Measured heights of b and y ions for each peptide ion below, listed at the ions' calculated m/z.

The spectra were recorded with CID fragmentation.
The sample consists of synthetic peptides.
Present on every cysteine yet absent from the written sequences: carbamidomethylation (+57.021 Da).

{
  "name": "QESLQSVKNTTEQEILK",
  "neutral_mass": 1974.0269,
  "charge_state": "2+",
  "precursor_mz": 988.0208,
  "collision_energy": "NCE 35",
  "ms2": [[345.140, 1.5, "b3"], [373.281, 9.5, "y3"], [458.225, 4.7, "b4"], [481.264, 1.4, "y8^2"], [502.324, 6.8, "y4"], [538.285, 1.9, "y9^2"], [558.288, 0.8, "b10^2"], [586.283, 5.6, "b5"], [602.333, 0.8, "y10^2"], [630.382, 20.8, "y5"], [673.315, 4.7, "b6"], [673.333, 4.7, "b12^2"], [695.383, 5.3, "y12^2"], [737.363, 21.0, "b13^2"], [759.412, 21.0, "y13^2"], [759.425, 21.0, "y6"], [772.384, 8.7, "b7"], [801.884, 14.7, "b14^2"], [815.954, 13.7, "y14^2"], [858.426, 11.2, "b15^2"], [859.470, 81.5, "y15^2"], [860.472, 18.9, "y7"], [900.479, 7.1, "b8"], [914.968, 28.8, "b16^2"], [961.520, 35.3, "y8"], [1014.521, 3.1, "b9"], [1075.563, 73.0, "y9"], [1115.569, 4.7, "b10"], [1203.658, 100.0, "y10"], [1216.617, 5.2, "b11"], [1302.726, 26.0, "y11"], [1345.659, 12.4, "b12"], [1389.758, 52.8, "y12"], [1473.718, 4.9, "b13"], [1517.817, 10.9, "y13"], [1602.761, 7.8, "b14"], [1630.901, 2.1, "y14"], [1715.845, 7.6, "b15"], [1717.933, 2.4, "y15"], [1828.929, 3.7, "b16"], [1846.976, 1.0, "y16"]]
}

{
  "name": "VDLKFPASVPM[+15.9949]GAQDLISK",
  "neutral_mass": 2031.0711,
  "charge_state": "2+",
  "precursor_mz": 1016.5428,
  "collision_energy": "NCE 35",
  "ms2": [[328.187, 0.9, "b3"], [347.229, 1.1, "y3"], [456.282, 5.7, "b4"], [460.313, 4.1, "y4"], [479.274, 0.1, "b9^2"], [538.276, 0.6, "y10^2"], [575.340, 3.6, "y5"], [601.318, 0.1, "b11^2"], [603.350, 24.0, "b5"], [631.326, 2.3, "y12^2"], [665.347, 0.5, "b13^2"], [700.403, 1.0, "b6"], [703.398, 1.3, "y6"], [715.371, 2.9, "y14^2"], [729.376, 1.0, "b14^2"], [771.440, 3.7, "b7"], [774.436, 0.7, "y7"], [786.890, 0.3, "b15^2"], [788.906, 9.7, "y15^2"], [831.457, 3.0, "y8"], [843.432, 1.7, "b16^2"], [852.953, 7.0, "y16^2"], [858.472, 4.2, "b8"], [899.974, 0.5, "b17^2"], [909.495, 100.0, "y17^2"], [943.490, 0.8, "b18^2"], [957.540, 27.8, "b9"], [967.009, 1.0, "y18^2"], [978.492, 0.7, "y9"], [1054.593, 0.4, "b10"], [1075.545, 54.3, "y10"], [1174.614, 6.1, "y11"], [1201.629, 1.1, "b11"], [1258.650, 0.3, "b12"], [1261.646, 5.2, "y12"], [1329.687, 1.0, "b13"], [1332.683, 2.0, "y13"], [1429.736, 55.5, "y14"], [1457.746, 1.3, "b14"], [1572.773, 4.1, "b15"], [1576.804, 12.5, "y15"], [1685.857, 1.2, "b16"], [1798.941, 2.0, "b17"], [1885.973, 0.2, "b18"]]
}

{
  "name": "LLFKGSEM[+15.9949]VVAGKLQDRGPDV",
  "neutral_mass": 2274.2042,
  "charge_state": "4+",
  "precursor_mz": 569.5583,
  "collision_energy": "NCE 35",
  "ms2": [[227.175, 25.7, "b2"], [233.113, 0.2, "y2"], [251.673, 0.1, "b4^2"], [272.148, 0.1, "y5^2"], [280.184, 0.1, "b5^2"], [329.661, 1.6, "y6^2"], [330.166, 1.0, "y3"], [343.189, 0.1, "y9^3"], [374.244, 4.0, "b3"], [387.187, 0.9, "y4"], [388.221, 1.4, "b7^2"], [393.691, 0.2, "y7^2"], [418.898, 25.6, "y12^3"], [450.233, 1.1, "y8^2"], [451.921, 3.4, "y13^3"], [459.592, 0.4, "b13^3"], [497.286, 14.9, "b14^3"], [500.933, 22.1, "y14^3"], [502.339, 12.5, "b4"], [511.273, 24.9, "b9^2"], [514.280, 1.8, "y9^2"], [543.289, 72.9, "y5"], [559.360, 0.2, "b5"], [560.807, 1.1, "b10^2"], [578.309, 100.0, "y11^2"], [578.315, 100.0, "b16^3"], [591.965, 4.2, "y17^3"], [596.326, 8.2, "b11^2"], [624.836, 0.6, "b12^2"], [627.844, 98.7, "y12^2"], [630.349, 1.6, "b17^3"], [646.392, 3.1, "b6"], [649.356, 5.3, "b18^3"], [658.315, 2.3, "y6"], [677.378, 42.7, "y13^2"], [681.707, 1.1, "b19^3"], [688.884, 0.8, "b13^2"], [745.426, 0.6, "b14^2"], [750.896, 3.2, "y14^2"], [775.435, 11.4, "b7"], [786.374, 2.5, "y7"], [809.455, 1.4, "b15^2"], [815.417, 0.2, "y15^2"], [858.933, 0.6, "y16^2"], [887.444, 13.7, "y17^2"], [899.458, 3.3, "y8"], [922.470, 25.7, "b8"], [951.491, 0.4, "y18^2"], [973.530, 0.9, "b18^2"], [1021.539, 18.6, "b9"], [1079.570, 0.1, "b20^2"], [1084.575, 0.1, "y10"], [1120.607, 0.1, "b10"], [1155.612, 0.1, "y11"], [1191.644, 0.1, "b11"], [1248.666, 0.1, "b12"]]
}

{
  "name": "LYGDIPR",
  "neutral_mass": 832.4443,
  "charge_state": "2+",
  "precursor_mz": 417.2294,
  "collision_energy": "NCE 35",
  "ms2": [[175.119, 0.4, "y1"], [250.645, 0.1, "y4^2"], [272.172, 5.2, "y2"], [277.155, 36.1, "b2"], [334.176, 2.2, "b3"], [360.687, 2.3, "y6^2"], [385.256, 7.3, "y3"], [449.203, 3.7, "b4"], [500.283, 2.4, "y4"], [557.304, 100.0, "y5"], [562.287, 3.6, "b5"], [659.340, 0.2, "b6"], [720.367, 7.7, "y6"]]
}

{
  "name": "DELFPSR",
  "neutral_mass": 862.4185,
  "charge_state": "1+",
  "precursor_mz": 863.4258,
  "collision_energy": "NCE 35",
  "ms2": [[245.077, 0.7, "b2"], [262.151, 0.1, "y2"], [358.161, 1.9, "b3"], [359.204, 5.3, "y3"], [505.229, 0.7, "b4"], [506.272, 3.3, "y4"], [602.282, 1.4, "b5"], [619.356, 53.8, "y5"], [689.314, 0.2, "b6"], [748.399, 100.0, "y6"]]
}

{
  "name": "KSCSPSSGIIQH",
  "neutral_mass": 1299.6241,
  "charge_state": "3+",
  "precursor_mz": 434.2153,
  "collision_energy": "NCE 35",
  "ms2": [[142.571, 0.1, "y2^2"], [156.077, 15.4, "y1"], [199.113, 7.1, "y3^2"], [216.134, 0.6, "b2"], [232.102, 0.4, "b4^2"], [255.655, 8.6, "y4^2"], [280.628, 3.3, "b5^2"], [284.135, 16.6, "y2"], [284.166, 16.6, "y5^2"], [324.145, 14.3, "b6^2"], [327.682, 30.3, "y6^2"], [367.661, 4.8, "b7^2"], [371.198, 1.5, "y7^2"], [376.165, 4.0, "b3"], [396.171, 25.8, "b8^2"], [397.219, 100.0, "y3"], [419.725, 9.3, "y8^2"], [452.713, 66.1, "b9^2"], [463.197, 17.6, "b4"], [463.241, 17.6, "y9^2"], [509.255, 19.6, "b10^2"], [510.303, 28.6, "y4"], [543.256, 2.8, "y10^2"], [560.250, 2.9, "b5"], [567.325, 24.7, "y5"], [573.285, 9.6, "b11^2"], [586.772, 13.5, "y11^2"], [647.282, 16.4, "b6"], [654.357, 14.7, "y6"], [734.314, 10.3, "b7"], [741.389, 1.6, "y7"], [791.335, 15.6, "b8"], [838.442, 0.1, "y8"], [904.419, 4.3, "b9"], [925.474, 0.1, "y9"], [1017.503, 0.3, "b10"], [1145.562, 0.1, "b11"]]
}

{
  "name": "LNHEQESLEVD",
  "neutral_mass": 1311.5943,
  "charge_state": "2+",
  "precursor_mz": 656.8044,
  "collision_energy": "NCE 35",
  "ms2": [[228.134, 0.3, "b2"], [233.113, 9.3, "y2"], [362.156, 3.7, "y3"], [365.193, 0.8, "b3"], [376.172, 0.1, "b6^2"], [419.688, 0.5, "b7^2"], [475.240, 3.3, "y4"], [476.230, 4.9, "b8^2"], [494.236, 2.1, "b4"], [540.751, 49.6, "b9^2"], [543.241, 0.3, "y9^2"], [562.272, 2.8, "y5"], [590.286, 100.0, "b10^2"], [600.262, 0.6, "y10^2"], [622.294, 5.8, "b5"], [691.314, 1.6, "y6"], [751.337, 9.8, "b6"], [819.373, 0.9, "y7"], [838.369, 5.5, "b7"], [948.416, 0.5, "y8"], [951.453, 17.0, "b8"], [1080.496, 42.9, "b9"], [1085.475, 0.4, "y9"], [1179.564, 0.4, "b10"], [1199.517, 0.1, "y10"]]
}

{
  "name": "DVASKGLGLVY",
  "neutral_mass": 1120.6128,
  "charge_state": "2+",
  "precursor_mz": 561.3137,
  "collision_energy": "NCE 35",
  "ms2": [[182.081, 17.2, "y1"], [215.103, 11.0, "b2"], [251.137, 0.6, "b5^2"], [279.648, 0.2, "b6^2"], [281.150, 11.4, "y2"], [286.140, 3.4, "b3"], [336.190, 0.1, "b7^2"], [364.701, 0.6, "b8^2"], [373.172, 2.1, "b4"], [394.234, 0.4, "y3"], [421.243, 4.3, "b9^2"], [451.255, 7.9, "y4"], [454.266, 4.5, "y9^2"], [470.777, 100.0, "b10^2"], [501.267, 3.9, "b5"], [621.361, 3.5, "y6"], [671.372, 13.9, "b7"], [728.394, 1.1, "b8"], [749.456, 3.2, "y7"], [836.488, 8.1, "y8"], [841.478, 17.2, "b9"], [907.525, 27.5, "y9"], [940.546, 35.8, "b10"]]
}

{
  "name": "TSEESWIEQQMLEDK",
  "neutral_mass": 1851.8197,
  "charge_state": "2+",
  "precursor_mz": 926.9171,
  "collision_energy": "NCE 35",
  "ms2": [[262.140, 1.9, "y2"], [318.130, 0.9, "b3"], [391.182, 15.7, "y3"], [446.216, 0.3, "y7^2"], [447.172, 8.1, "b4"], [504.266, 19.5, "y4"], [534.204, 3.8, "b5"], [567.279, 0.8, "y9^2"], [635.307, 26.2, "y5"], [660.319, 1.1, "y10^2"], [703.835, 3.4, "y11^2"], [720.284, 12.7, "b6"], [763.365, 23.9, "y6"], [768.356, 2.1, "y12^2"], [832.877, 7.5, "y13^2"], [833.368, 31.3, "b7"], [876.393, 3.3, "y14^2"], [891.424, 35.1, "y7"], [962.410, 10.2, "b8"], [1020.467, 100.0, "y8"], [1090.469, 10.0, "b9"], [1133.551, 75.6, "y9"], [1218.527, 15.7, "b10"], [1319.630, 29.5, "y10"], [1349.568, 20.9, "b11"], [1406.662, 25.5, "y11"], [1462.652, 23.8, "b12"], [1535.705, 7.2, "y12"], [1591.694, 13.3, "b13"], [1664.747, 0.9, "y13"], [1706.721, 6.9, "b14"], [1751.779, 0.2, "y14"]]
}

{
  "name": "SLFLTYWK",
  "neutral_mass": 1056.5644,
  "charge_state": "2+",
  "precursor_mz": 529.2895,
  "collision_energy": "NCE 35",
  "ms2": [[147.113, 0.1, "y1"], [201.123, 18.7, "b2"], [299.155, 0.1, "y4^2"], [333.192, 3.2, "y2"], [348.192, 15.0, "b3"], [355.697, 0.2, "y5^2"], [429.231, 19.1, "y6^2"], [461.276, 10.3, "b4"], [485.773, 1.9, "y7^2"], [496.255, 8.4, "y3"], [562.324, 4.1, "b5"], [597.303, 23.3, "y4"], [710.387, 27.7, "y5"], [725.387, 1.5, "b6"], [857.456, 100.0, "y6"], [911.466, 3.7, "b7"], [970.540, 0.2, "y7"]]
}

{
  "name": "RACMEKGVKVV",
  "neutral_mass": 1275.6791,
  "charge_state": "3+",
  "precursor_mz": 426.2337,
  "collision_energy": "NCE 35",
  "ms2": [[173.128, 0.4, "y3^2"], [217.155, 7.8, "y2"], [228.146, 13.4, "b2"], [251.173, 0.3, "y5^2"], [260.112, 0.2, "b4^2"], [315.221, 4.3, "y6^2"], [345.250, 2.9, "y3"], [379.742, 4.8, "y7^2"], [417.191, 100.0, "b7^2"], [444.318, 2.4, "y4"], [445.262, 0.7, "y8^2"], [466.726, 8.6, "b8^2"], [501.340, 9.4, "y5"], [519.217, 6.8, "b4"], [525.278, 1.5, "y9^2"], [530.773, 60.9, "b9^2"], [580.307, 32.3, "b10^2"], [629.434, 3.1, "y6"], [648.259, 17.4, "b5"], [758.477, 0.3, "y7"], [776.354, 1.8, "b6"], [833.376, 0.2, "b7"], [932.444, 3.2, "b8"], [1049.548, 0.1, "y9"], [1060.539, 0.1, "b9"], [1120.585, 0.1, "y10"]]
}

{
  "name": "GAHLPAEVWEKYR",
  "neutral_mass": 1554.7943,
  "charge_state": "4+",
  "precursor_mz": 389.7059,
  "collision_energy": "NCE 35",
  "ms2": [[129.066, 1.3, "b2"], [133.566, 0.1, "b3^2"], [156.097, 0.2, "y3^3"], [169.595, 0.5, "y2^2"], [175.119, 1.5, "y1"], [190.108, 0.3, "b4^2"], [199.111, 0.2, "y4^3"], [233.642, 1.7, "y3^2"], [238.634, 8.7, "b5^2"], [261.138, 2.3, "y5^3"], [266.125, 3.4, "b3"], [274.153, 30.1, "b6^2"], [294.161, 7.1, "y6^3"], [298.164, 2.7, "y4^2"], [337.175, 1.1, "y7^3"], [338.674, 13.1, "b7^2"], [379.209, 7.6, "b4"], [430.900, 1.9, "y10^3"], [440.737, 41.1, "y6^2"], [461.235, 0.4, "b12^3"], [466.277, 5.0, "y3"], [476.262, 10.9, "b5"], [476.586, 10.9, "y11^3"], [481.248, 1.0, "b9^2"], [500.265, 3.3, "y12^3"], [505.259, 100.0, "y7^2"], [540.777, 32.7, "y8^2"], [545.769, 1.5, "b10^2"], [547.299, 7.6, "b6"], [589.304, 3.4, "y9^2"], [595.320, 2.7, "y4"], [609.817, 0.1, "b11^2"], [645.846, 0.2, "y10^2"], [676.341, 3.3, "b7"], [691.349, 0.1, "b12^2"], [775.410, 0.1, "b8"], [781.399, 1.1, "y5"], [880.468, 0.1, "y6"], [961.489, 0.1, "b9"], [1009.510, 0.1, "y7"], [1090.532, 0.1, "b10"]]
}